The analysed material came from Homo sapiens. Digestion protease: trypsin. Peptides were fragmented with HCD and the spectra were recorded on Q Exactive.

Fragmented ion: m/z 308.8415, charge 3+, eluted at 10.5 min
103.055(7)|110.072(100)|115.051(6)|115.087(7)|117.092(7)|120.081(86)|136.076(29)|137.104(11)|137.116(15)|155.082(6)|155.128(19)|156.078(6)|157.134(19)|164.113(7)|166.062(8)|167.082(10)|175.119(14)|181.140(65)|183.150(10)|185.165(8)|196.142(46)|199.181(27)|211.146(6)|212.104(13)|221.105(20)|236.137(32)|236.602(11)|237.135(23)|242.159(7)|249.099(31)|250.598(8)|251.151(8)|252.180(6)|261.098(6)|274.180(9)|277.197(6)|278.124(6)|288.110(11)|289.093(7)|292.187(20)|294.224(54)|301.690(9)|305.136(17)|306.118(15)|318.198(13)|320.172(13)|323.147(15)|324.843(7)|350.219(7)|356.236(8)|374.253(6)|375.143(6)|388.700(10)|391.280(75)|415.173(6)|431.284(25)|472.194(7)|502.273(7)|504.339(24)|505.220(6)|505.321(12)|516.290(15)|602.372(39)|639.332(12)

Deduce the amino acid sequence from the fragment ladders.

Precursor (3+) at m/z 308.8415: neutral mass 923.503 Da.

y ladder, read from the C-terminal end, beginning with water plus a proton (19.018):
y1 181.140: +162.122 = R(+6.02)
y2 294.224: +113.084 = L/I
y3 391.280: +97.056 = P
y4 505.321: +114.041 = N
y5 602.372: +97.051 = P
Whole peptide (MH+) minus the last y ion: 322.14 = an open gap

So far the sequence reads {322.14}PNPLR[+6.0201], with masses in place of the unread parts. Each L may be isoleucine.

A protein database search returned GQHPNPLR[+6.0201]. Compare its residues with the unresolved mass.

322.14 Da is GQH, whose residues add up to 322.139.
Whole peptide: calculated 923.503 Da, measured 923.503.

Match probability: 0.98
Marked peaks: 181.140 y1+, 294.224 y2+, 391.280 y3+, 196.142 y3++, 505.321 y4+, 602.372 y5+, 301.690 y5++, 323.147 b3+, 164.113 y1-NH3+, 277.197 y2-NH3+, 374.253 y3-NH3+, 305.136 b3-H2O+, 306.118 b3-NH3+, 183.150 int(PL-CO), 211.146 int(PL), 212.104 int(PN), 110.072 immonium H